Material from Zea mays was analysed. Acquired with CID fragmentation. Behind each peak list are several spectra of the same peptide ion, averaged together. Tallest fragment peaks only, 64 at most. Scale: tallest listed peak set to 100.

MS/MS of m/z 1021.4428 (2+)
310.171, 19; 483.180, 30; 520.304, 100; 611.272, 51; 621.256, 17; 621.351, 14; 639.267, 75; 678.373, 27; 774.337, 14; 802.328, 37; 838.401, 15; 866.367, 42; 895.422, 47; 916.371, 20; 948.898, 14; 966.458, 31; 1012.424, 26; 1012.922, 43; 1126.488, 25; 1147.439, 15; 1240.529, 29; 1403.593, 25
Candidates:
- FYGDGVYNC(+57.02)AGC(+57.02)GTPLYK: 99%
PTMs: carbamidomethylation on C9 and carbamidomethylation on C12
Formula: C91H128N22O28S2
Theoretical neutral mass: 2040.8710 Da
Stretches of unproven order: F1-Y2, G3-D4, G5-V6, P15-L16, Y17-K18
Peak labels: 310.171 = y(2) | 483.180 = b(4) | 520.304 = y(4) | 611.272 = a(6) | 621.256 = b(6)-H2O | 621.351 = y(5) | 639.267 = b(6) | 678.373 = y(6) | 774.337 = a(7) | 802.328 = b(7) | 838.401 = y(7) | 866.367 = y(16)²⁺ | 895.422 = y(8) | 916.371 = b(8) | 966.458 = y(9) | 1012.424 = prec-H2O²⁺ | 1012.922 = prec-NH3²⁺ | 1126.488 = y(10) | 1147.439 = b(10) | 1240.529 = y(11) | 1403.593 = y(12)